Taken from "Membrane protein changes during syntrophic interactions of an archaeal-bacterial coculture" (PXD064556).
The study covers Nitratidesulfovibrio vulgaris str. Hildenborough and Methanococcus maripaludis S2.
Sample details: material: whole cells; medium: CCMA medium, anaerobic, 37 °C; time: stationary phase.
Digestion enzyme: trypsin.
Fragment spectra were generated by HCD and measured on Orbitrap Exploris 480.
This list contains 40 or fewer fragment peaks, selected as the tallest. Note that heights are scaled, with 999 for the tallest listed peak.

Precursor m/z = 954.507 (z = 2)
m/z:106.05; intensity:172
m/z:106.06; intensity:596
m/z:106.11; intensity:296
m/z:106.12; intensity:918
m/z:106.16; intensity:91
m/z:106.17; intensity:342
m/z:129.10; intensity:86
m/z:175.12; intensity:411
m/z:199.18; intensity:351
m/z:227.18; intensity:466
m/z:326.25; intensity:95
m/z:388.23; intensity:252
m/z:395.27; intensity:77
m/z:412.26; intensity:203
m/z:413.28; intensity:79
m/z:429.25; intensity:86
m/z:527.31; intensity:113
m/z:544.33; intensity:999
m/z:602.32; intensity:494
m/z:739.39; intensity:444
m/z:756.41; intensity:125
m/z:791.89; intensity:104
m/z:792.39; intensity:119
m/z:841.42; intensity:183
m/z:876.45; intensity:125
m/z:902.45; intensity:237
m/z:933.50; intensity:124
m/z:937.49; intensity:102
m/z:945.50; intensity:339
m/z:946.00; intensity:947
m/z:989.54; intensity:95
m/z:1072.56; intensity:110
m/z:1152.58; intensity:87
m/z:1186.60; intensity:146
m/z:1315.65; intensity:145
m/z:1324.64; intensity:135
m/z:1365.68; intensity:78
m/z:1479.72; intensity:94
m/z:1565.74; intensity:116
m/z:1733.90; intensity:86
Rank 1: IIVSYENGLYPDRGGVR, confident, 99%
Modified residues: none
Elemental formula: C85H134N24O26
Theoretical neutral mass: 1906.9901 Da
Intensity explained: 66%
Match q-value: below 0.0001
Source protein: DNA-directed RNA polymerase subunit beta (rpoB, Q727C7)
Protein's organism: Nitratidesulfovibrio vulgaris
Marked peaks: 175.12 [y1], 199.18 [a2], 227.18 [b2], 326.25 [b3], 388.23 [y4], 395.27 [b4-H2O], 413.28 [b4], 527.31 [y5-NH3], 544.33 [y5], 602.32 [y11^2], 739.39 [y7-NH3], 756.41 [y7], 791.89 [y14^2], 792.39 [y14^2 13C], 841.42 [y15^2], 876.45 [b8], 902.45 [y8-NH3], 945.50 [precursor-H2O^2], 946.00 [precursor-NH3^2], 989.54 [b9], 1072.56 [y10-NH3], 1186.60 [y11-NH3], 1315.65 [y12-NH3], 1565.74 [y14-NH3], 1733.90 [b16]